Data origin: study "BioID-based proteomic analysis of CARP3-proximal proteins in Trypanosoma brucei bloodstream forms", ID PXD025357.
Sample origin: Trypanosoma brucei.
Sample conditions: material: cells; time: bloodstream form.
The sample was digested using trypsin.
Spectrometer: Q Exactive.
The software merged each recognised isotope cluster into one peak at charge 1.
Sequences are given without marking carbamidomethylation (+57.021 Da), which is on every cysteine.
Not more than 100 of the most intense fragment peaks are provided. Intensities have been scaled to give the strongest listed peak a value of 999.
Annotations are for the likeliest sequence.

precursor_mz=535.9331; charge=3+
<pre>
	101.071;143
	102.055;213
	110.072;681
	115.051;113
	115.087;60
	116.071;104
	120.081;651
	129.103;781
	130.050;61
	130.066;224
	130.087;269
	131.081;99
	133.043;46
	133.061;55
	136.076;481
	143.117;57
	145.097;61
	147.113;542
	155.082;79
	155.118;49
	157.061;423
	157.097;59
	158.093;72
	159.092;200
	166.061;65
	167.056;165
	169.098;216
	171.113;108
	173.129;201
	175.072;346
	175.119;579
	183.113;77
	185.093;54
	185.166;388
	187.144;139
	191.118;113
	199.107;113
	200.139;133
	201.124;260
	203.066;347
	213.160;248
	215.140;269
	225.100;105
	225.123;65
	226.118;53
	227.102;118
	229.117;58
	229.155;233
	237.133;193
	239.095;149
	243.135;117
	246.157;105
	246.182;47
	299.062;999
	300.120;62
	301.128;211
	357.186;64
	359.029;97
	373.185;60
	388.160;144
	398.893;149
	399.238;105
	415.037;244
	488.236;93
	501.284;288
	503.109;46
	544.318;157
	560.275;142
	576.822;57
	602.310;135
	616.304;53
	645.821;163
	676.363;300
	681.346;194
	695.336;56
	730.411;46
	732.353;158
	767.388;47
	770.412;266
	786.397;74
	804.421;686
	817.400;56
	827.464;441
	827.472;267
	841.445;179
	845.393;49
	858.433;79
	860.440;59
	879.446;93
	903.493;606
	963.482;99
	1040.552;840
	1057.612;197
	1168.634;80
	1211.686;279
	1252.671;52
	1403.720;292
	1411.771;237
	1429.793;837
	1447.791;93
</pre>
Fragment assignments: y1 +R = 175.119 | y6 = 676.363 | y7 +Q = 804.421 | y8 +V = 903.493 | y9 +H = 1040.552 | y10++ +Y = 602.310 | y11++ +S = 645.821 | y12 +L = 1403.720 | b2 +SD = 203.066 | y1-NH3 = 158.093 | a2 = 175.072 | internal SYH = 388.160 | imm. Q = 101.071 | imm. E = 102.055 | imm. H = 110.072 | imm. Y = 136.076
First choice: SDLSYHVQSSEVVR 0.99
Modified residues: none
Formula: C68H108N20O25
Calculated mass: 1604.7794 Da
Precursor error: -1.2 ppm
Intensity explained: 29%
Bonds covered: 8 of 13
Protein: Nucleoside-diphosphate kinase (Tb10.6k15.3460, Q38AP0)
Taxon: Trypanosoma brucei
Observed mass: 1604.777 Da
Residues the ladder does not order: S1-D2, S9-V13